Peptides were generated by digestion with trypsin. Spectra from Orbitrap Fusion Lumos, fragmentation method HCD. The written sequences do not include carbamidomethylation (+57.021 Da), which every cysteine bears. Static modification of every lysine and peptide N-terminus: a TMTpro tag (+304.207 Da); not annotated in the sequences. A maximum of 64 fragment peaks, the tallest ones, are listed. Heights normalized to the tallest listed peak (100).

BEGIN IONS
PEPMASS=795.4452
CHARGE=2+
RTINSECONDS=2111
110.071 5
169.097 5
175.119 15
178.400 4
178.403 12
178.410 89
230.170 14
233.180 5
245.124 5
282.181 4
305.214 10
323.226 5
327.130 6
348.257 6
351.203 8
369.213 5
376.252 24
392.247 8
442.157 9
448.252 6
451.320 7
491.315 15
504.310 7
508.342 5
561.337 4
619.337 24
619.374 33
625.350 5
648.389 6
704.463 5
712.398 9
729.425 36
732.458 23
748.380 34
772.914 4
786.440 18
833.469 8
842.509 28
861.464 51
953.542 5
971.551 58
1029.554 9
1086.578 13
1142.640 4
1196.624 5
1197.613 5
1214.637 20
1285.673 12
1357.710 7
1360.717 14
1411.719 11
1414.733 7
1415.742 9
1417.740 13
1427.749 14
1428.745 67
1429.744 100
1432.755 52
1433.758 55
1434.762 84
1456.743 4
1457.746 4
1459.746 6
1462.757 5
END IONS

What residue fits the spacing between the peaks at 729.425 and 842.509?
The separation is 113.084, consistent with leucine or isoleucine (L/I) at residue mass 113.084.

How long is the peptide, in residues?
The peptide is 12 residues long.

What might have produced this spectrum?
AQDEIPALSVSR (high)

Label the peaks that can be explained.
175.119 y1; 245.124 y2-NH3; 282.181 int(IPA); 305.214 cleaved tag; 348.257 a1; 369.213 int(PALS); 376.252 b1; 448.252 y4; 504.310 b2; 561.337 y5; 619.337 b3; 712.398 y7-NH3; 729.425 y7; 748.380 b4; 786.440 parent-H2O^2; 833.469 a5; 842.509 y8; 861.464 b5; 953.542 y9-H2O; 971.551 y9; 1029.554 b7; 1086.578 y10; 1142.640 b8; 1196.624 y11-H2O; 1197.613 y11-NH3; 1214.637 y11

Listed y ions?
y1, y4, y5, y7, y8, y9, y10 and y11.